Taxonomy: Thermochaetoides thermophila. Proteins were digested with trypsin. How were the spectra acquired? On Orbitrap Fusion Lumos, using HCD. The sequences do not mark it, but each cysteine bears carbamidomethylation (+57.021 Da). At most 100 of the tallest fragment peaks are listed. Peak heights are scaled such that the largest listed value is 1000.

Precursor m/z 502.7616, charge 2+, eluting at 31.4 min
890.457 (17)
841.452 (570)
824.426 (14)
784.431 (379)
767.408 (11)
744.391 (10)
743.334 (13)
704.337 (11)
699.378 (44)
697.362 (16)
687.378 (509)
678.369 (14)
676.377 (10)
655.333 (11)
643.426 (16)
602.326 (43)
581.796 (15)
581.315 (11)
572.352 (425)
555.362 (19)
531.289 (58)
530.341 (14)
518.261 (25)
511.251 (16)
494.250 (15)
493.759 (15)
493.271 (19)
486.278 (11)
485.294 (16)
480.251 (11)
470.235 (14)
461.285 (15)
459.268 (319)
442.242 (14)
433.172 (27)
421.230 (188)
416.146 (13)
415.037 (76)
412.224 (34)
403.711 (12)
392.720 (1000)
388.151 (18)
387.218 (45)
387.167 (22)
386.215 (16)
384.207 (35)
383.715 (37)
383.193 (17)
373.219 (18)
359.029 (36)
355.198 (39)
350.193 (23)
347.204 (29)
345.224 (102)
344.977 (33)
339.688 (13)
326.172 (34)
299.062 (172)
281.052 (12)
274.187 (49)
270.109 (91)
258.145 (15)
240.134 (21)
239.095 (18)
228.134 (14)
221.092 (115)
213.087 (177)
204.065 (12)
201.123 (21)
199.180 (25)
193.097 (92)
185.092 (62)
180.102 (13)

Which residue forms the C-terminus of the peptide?
It is arginine (R).

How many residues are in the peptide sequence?
9 residues.

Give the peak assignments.
y(2) 274.187
y(3) 345.224
y(4) 459.268
y(5) 572.352
y(6) 687.378
y(7) 784.431
y(7)++ 392.720
y(8) 841.452
y(8)++ 421.230
b(2) 221.092
b(4) 433.172
y(4)-NH3 442.242
y(7)-NH3 767.408
y(7)-H2O++ 383.715
y(7)-NH3++ 384.207
y(8)-NH3 824.426
y(8)-H2O++ 412.224
a(2) 193.097
p-H2O++ 493.759
p-NH3++ 494.250
int. PD-CO 185.092
int. PD 213.087
int. LN 228.134
int. GPD 270.109
int. PDL 326.172
int. GPDL 383.193
int. PDLNA 511.251

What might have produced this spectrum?
YGPDLNAVR
Estimated probability: 0.99
Competing matches: none

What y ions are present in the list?
y2, y3, y4, y5, y6, y7 and y8.